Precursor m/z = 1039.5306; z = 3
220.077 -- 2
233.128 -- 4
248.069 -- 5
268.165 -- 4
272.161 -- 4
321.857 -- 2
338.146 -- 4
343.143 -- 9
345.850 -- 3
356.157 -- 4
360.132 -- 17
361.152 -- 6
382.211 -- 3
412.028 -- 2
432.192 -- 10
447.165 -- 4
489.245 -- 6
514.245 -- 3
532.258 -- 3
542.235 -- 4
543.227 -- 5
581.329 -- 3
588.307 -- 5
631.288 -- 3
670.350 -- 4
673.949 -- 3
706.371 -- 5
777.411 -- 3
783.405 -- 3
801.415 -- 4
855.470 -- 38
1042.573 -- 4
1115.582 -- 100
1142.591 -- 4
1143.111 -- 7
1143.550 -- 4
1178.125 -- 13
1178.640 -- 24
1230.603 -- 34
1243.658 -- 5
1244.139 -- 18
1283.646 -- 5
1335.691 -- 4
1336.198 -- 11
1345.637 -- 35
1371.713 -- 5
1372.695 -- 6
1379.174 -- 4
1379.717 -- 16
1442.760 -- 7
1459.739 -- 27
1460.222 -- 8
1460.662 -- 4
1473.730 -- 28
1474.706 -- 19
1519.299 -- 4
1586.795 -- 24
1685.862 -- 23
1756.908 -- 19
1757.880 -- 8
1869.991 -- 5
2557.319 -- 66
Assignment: AQC[Carbamidomethyl]SLAMAEATLLAVLKDDPYPAVVAQDR
Assignment confidence: 0.99
Mods: carbamidomethylation on C3
Theoretical neutral mass: 3115.5682 Da
Precursor mass error: +0.6 ppm
Backbone bonds with an ion: 18 of 28
From protein: pH-response regulator protein palC (SMACR_04594, A0A8S8ZZ08)
Protein's organism: Sordaria macrospora
Measured neutral mass: 3115.570 Da
Order taken from the database: A1-C3, E9-A10, T11-L12, P20-Y21, P22-V24, A26-R29
Fragment matches:
248.069 → C[Carbamidomethyl]S internal
268.165 → PAV internal
272.161 → SLA internal
343.143 → C[Carbamidomethyl]SL-H2O internal
360.132 → b3
361.152 → C[Carbamidomethyl]SL internal
432.192 → C[Carbamidomethyl]SLA internal
447.165 → b4
489.245 → y4
542.235 → b5-H2O
543.227 → b5-NH3
588.307 → y5
631.288 → b6
670.350 → y6-NH3
855.470 → y8
1042.573 → y19++
1115.582 → y10
1142.591 → y21++
1178.125 → y22++
1230.603 → y11
1243.658 → y23++
1335.691 → y25++
1336.198 → y25++ isotope
1345.637 → y12
1473.730 → y13
1586.795 → y14
1685.862 → y15
1756.908 → y16
1869.991 → y17
2557.319 → y24

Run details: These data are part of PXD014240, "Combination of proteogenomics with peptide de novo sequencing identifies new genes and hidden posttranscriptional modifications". Sampled organism(s): Sordaria macrospora. The sample: strain: R19027 (wild type); genotype: wild type; genome: PRJNA391581; material: mycelium; time: 7 days; medium: BMM liquid medium; method: trypsin digestion, pH 8. Digest: trypsin.